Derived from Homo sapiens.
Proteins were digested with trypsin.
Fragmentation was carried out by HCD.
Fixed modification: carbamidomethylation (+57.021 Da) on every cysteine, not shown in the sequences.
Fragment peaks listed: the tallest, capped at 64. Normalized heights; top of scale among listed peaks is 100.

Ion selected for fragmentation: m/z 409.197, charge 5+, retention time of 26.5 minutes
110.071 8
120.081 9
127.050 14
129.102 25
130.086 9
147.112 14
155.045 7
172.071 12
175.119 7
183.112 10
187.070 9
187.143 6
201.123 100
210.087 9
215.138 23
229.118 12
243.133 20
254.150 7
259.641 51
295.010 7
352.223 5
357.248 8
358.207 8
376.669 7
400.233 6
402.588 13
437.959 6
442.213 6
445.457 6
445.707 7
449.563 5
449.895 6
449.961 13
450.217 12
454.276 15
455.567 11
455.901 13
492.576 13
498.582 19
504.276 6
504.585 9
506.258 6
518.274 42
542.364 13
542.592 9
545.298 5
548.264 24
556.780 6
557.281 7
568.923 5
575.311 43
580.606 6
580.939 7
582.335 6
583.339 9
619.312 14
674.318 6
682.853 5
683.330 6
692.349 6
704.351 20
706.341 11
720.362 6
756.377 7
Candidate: DLGNMEENKKLEENNHK
Certainty: fairly confident
Modifications: none
Chemical formula: C83H136N26O32S
Monoisotopic mass: 2040.9535 Da
Bonds covered: 6 of 16
Neutral mass: 2040.949 Da
Interpreted peaks:
201.123	a2
129.102	y1-H2O
548.264	y13+++
147.112	y1
229.118	b2
130.086	y1-NH3
504.585	y12+++
110.071	Imm-H
756.377	y12++
376.669	y6-H2O++
506.258	y8++
442.213	y7++
682.853	y11-H2O++